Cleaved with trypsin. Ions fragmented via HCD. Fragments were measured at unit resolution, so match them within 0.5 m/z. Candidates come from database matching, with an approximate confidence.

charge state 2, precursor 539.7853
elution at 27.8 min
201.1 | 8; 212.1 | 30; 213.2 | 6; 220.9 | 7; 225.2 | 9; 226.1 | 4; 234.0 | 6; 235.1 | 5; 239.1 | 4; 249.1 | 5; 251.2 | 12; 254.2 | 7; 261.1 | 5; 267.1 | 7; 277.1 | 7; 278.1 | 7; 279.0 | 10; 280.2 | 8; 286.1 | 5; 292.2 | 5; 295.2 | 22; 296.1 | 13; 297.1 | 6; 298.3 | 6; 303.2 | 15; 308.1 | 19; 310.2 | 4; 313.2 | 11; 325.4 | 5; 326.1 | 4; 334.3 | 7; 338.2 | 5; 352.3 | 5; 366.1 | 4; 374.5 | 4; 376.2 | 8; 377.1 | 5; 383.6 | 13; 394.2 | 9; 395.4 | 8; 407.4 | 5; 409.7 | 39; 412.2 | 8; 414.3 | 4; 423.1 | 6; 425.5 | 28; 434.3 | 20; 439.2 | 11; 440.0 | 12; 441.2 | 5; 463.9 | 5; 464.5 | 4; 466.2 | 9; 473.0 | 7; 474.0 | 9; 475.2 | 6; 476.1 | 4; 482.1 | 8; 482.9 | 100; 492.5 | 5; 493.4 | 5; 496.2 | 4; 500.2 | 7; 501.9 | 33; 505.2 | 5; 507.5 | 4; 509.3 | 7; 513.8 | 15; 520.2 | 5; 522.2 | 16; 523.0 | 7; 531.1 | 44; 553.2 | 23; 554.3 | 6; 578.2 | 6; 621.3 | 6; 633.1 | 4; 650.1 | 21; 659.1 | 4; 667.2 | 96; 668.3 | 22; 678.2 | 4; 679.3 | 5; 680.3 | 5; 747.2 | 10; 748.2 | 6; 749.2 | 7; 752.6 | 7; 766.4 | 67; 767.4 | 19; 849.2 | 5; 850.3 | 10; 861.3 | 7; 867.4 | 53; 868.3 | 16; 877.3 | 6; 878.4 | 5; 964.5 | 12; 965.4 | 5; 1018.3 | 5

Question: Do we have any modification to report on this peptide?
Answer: No reportable modification.

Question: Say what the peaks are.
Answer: {"y2 +KR": 303.2, "y3 +Y": 466.2, "y4 +S": 553.2, "y5 +N": 667.2, "y6 +V": 766.4, "y6++": 383.6, "y7 +T": 867.4, "y7++": 434.3, "y8 +P": 964.5, "y8++": 482.9, "b2 +NP": 212.1, "b3 +T": 313.2, "b4 +V": 412.2, "y2-NH3": 286.1, "b3-H2O": 295.2, "b4-H2O": 394.2, "parent-H2O++": 531.1, "y4 M+1": 554.3, "y5 M+1": 668.3, "y6 M+1": 767.4, "y7 M+1": 868.3, "y8 M+1": 965.4}

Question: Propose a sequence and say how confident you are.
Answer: NPTVNSYKR (prob. 99%)

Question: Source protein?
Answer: Glutamine synthetase (glnA, P12425), residues 290 to 298.

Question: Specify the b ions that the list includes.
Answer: b2, b3 and b4.

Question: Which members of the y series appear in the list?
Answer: y2, y3, y4, y5, y6, y7 and y8.

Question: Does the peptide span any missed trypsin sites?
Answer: Yes: after K8 (1 in all).